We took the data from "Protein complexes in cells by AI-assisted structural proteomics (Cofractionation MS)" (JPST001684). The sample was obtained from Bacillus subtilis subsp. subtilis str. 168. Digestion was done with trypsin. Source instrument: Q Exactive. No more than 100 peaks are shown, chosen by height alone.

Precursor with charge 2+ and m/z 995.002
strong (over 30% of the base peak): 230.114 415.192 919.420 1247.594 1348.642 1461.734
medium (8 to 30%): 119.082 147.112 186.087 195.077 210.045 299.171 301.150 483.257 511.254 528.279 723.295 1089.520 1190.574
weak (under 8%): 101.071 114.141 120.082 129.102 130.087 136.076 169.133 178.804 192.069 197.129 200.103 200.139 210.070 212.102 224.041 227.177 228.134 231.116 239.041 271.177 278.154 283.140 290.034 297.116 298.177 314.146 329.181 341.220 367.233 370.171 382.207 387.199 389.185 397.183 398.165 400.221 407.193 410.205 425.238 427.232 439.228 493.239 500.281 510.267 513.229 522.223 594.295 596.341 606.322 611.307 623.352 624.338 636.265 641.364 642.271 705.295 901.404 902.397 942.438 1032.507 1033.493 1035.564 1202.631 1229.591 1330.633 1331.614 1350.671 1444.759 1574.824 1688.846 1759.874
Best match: TQANILTGTGLPVSNDEMK 0.99
Chemical formula: C83H141N23O31S | Calculated mass: 1987.9885 Da | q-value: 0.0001 | Protein match: SPbeta prophage-derived pesticidal crystal protein-like YokG (yokG, O32000) | Location: 34-52 | Taxon: Bacillus subtilis | Neutral mass: 1987.989 Da
Peak labels: immonium Q at 101.07, y1-H2O at 129.10, y1-NH3 at 130.09, y1 at 147.11, int PV-CO at 169.13, int AN at 186.09, int PV at 197.13, int QA at 200.10, int NI-CO at 200.14, b2-H2O at 212.10, int IL at 227.18, int NI at 228.13, b2 at 230.11, b2 M+1 at 231.12, y2 at 278.15, b3-H2O at 283.14, int ANI at 299.17, b3 at 301.15, int QAN at 314.15, int GTGL at 329.18, int NIL at 341.22, int GLPV at 367.23, a4 at 387.20, y3-H2O at 389.19, b4-H2O at 397.18, b4-NH3 at 398.17, y3 at 407.19, b4 at 415.19, int QANI at 427.23, a5 at 500.28, b5-H2O at 510.27, b5-NH3 at 511.25, int PVSND at 513.23, y4 at 522.22, b5 at 528.28, b6-H2O at 623.35, b6-NH3 at 624.34, y5 at 636.27, b6 at 641.36, int PVSNDE at 642.27, y6-H2O at 705.30, y6 at 723.30, y8-H2O at 901.40, y8-NH3 at 902.40, y8 at 919.42, y9 at 1032.51, y10 at 1089.52, y11 at 1190.57, y12-H2O at 1229.59, y12 at 1247.59, y13-H2O at 1330.63, y13-NH3 at 1331.61, y13 at 1348.64, y14 at 1461.73, y15 at 1574.82, y16 at 1688.85, y17 at 1759.87